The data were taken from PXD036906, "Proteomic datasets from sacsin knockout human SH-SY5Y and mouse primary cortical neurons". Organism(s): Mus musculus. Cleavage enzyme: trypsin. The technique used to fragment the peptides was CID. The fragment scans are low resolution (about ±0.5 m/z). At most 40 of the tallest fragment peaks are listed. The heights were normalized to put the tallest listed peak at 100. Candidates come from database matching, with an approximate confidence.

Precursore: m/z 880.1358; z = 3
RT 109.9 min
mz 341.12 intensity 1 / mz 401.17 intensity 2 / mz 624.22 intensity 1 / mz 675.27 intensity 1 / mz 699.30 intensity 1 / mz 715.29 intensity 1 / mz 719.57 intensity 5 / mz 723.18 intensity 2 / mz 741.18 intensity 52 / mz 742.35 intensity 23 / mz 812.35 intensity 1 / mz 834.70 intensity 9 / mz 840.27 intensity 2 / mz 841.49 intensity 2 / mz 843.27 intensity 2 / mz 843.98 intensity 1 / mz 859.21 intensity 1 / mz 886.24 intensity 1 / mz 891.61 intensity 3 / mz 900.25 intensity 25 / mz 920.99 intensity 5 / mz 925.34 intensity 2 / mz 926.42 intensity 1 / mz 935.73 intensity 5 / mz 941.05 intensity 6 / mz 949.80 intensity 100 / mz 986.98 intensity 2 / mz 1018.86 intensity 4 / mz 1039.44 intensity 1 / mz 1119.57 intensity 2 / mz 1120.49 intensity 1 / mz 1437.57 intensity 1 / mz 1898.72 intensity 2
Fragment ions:
- y8, 741.18
- y9, 840.27
- b4, 699.30
- b5, 812.35
- b6, 925.34
- b11++, 719.57
- b13++, 843.27
- b14++, 900.25
- b15++, 949.80
- b13-H2O++ or b13-NH3++, 834.70
- y8 13C, 742.35
- b6 13C, 926.42
Sequence: (tmt)-LDQILLNGNNITM(ox)LVPGGEGPEV
Est. probability: 0.90
Intensity explained: 83%; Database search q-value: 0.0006; From protein: U6 snRNA-associated Sm-like protein LSm5 (Lsm5, P62322); Position in protein: 69-91; Protein's organism: Mus musculus